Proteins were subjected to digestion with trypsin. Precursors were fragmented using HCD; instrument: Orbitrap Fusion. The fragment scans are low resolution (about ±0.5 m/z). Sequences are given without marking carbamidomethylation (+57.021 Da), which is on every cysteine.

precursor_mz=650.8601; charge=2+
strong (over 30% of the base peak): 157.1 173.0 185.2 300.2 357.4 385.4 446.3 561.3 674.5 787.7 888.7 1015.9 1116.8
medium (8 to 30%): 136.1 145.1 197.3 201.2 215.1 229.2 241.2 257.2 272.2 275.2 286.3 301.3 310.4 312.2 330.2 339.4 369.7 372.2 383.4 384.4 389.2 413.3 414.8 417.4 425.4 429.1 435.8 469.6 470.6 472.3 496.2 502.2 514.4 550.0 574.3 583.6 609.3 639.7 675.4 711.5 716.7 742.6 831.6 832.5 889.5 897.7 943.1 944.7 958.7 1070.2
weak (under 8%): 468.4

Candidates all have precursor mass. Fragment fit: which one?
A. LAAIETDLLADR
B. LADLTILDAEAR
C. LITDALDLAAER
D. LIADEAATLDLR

Final answer: B, LADLTILDAEAR.

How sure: 0.99
Peak labels: 446.3 is y4 | 561.3 is y5 | 674.5 is y6 | 888.7 is y8 | 1116.8 is y10 | 185.2 is b2 | 300.2 is b3 | 413.3 is b4 | 514.4 is b5 | 609.3 is b6-H2O | 157.1 is a2 | 272.2 is a3 | 385.4 is y7-H2O^2 or a4 | 675.4 is y6 13C | 889.5 is y8 13C